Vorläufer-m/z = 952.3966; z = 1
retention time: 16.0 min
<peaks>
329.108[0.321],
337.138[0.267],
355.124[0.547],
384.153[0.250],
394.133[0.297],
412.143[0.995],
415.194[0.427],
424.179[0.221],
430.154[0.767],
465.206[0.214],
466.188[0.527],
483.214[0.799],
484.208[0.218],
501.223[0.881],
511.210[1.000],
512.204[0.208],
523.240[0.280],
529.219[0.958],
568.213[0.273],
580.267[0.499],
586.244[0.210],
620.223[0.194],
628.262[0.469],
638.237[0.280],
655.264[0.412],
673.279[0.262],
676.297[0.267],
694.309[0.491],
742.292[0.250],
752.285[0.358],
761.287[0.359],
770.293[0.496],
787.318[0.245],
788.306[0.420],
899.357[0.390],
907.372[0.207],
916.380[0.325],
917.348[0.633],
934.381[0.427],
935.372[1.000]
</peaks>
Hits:
- EENGVGSNF (prob. 99%)
PTMs: none; Precursor error: -4.3 ppm; Intensity explained: 55%; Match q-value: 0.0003; Species: Homo sapiens; Measured neutral mass: 951.389 Da
Peak identities:
<peaks>
329.108[0.321] [?],
337.138[0.267] [?],
355.124[0.547] [?],
384.153[0.250] [?],
394.133[0.297] [?],
412.143[0.995] [b4-H2O],
415.194[0.427] [?],
424.179[0.221] [y4],
430.154[0.767] [b4],
465.206[0.214] [?],
466.188[0.527] [?],
483.214[0.799] [?],
484.208[0.218] [?],
501.223[0.881] [a5],
511.210[1.000] [b5-H2O],
512.204[0.208] [b5-NH3],
523.240[0.280] [y5],
529.219[0.958] [b5],
568.213[0.273] [?],
580.267[0.499] [y6],
586.244[0.210] [b6],
620.223[0.194] [?],
628.262[0.469] [?],
638.237[0.280] [?],
655.264[0.412] [b7-H2O],
673.279[0.262] [b7],
676.297[0.267] [y7-H2O],
694.309[0.491] [y7],
742.292[0.250] [?],
752.285[0.358] [?],
761.287[0.359] [?],
770.293[0.496] [b8-NH3],
787.318[0.245] [b8],
788.306[0.420] [?],
899.357[0.390] [?],
907.372[0.207] [?],
916.380[0.325] [?],
917.348[0.633] [?],
934.381[0.427] [precursor-H2O],
935.372[1.000] [precursor-NH3]
</peaks>

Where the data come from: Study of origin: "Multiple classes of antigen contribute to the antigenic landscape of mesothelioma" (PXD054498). Organism(s): Homo sapiens. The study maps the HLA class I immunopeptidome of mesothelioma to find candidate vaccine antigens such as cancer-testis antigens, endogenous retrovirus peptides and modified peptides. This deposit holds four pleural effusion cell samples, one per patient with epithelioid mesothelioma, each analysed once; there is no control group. Recorded for this sample: material: pleural effusion cells; clinical group: epithelioid malignant pleural mesothelioma; extract: HLA class I peptides (W6/32 immunoprecipitation). No protease digestion was performed before the peptides were measured. Mass spectrometer used: Bruker Daltonics timsTOF series.